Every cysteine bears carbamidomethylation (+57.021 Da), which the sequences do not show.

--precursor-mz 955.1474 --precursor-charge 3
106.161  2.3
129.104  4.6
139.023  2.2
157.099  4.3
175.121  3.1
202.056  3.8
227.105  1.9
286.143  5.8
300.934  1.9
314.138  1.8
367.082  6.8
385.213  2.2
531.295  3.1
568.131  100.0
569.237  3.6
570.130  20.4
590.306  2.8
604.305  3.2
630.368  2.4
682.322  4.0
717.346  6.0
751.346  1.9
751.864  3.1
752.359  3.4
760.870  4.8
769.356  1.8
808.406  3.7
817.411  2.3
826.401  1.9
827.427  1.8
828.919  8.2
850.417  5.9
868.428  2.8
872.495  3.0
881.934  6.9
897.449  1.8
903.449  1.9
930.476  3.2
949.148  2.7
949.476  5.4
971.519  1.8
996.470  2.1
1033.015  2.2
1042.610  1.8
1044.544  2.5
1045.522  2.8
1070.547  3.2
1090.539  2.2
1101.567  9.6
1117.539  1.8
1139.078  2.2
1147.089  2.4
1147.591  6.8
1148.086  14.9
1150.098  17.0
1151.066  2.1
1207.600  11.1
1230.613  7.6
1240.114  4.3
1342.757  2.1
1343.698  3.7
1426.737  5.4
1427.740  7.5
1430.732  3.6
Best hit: GVEVWLDRDHPESIEGGDELVLNER
Match probability: 0.99
Next best: nothing close
Mods: none | Calculated monoisotopic mass: 2862.3784 Da | Precursor error: +14.6 ppm | Bonds covered: 15 of 24 | Neutral mass: 2862.420 Da | Order not fixed by the main ion series: G1-V2, W5-D7, R8-D9, P11-E12, G17-D18, E19-L20, L22-E24
Fragment assignments: y1 (175.121); y4 (531.295); y5 (630.368); y7 (872.495); y9 (1044.544); y10 (1101.567); y11 (1230.613); y12 (1343.698); y13 (1430.732); y15^2 (828.919); y16^2 (897.449); y18^2 (1033.015); y21^2 (1240.114); b2 (157.099); b3 (286.143); b4 (385.213); b9 (1070.547); b10 (1207.600); b10^2 (604.305); b13^2 (760.870); b14^2 (817.411); b15^2 (881.934); b18^2 (996.470); b20^2 (1117.539); b13-18^2 (751.864); b13-17^2 (752.359); b14-18^2 (808.406); a2 (129.104); parent-18^3 (949.148); parent-17^3 (949.476); internal PES (314.138)

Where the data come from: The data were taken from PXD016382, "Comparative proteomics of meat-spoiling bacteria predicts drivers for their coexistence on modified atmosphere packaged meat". Sample conditions: material: bacterial cells; medium: meat simulation medium; time: exponential growth phase. Enzyme: trypsin. Fragment spectra were generated by HCD and measured on Q Exactive HF-X.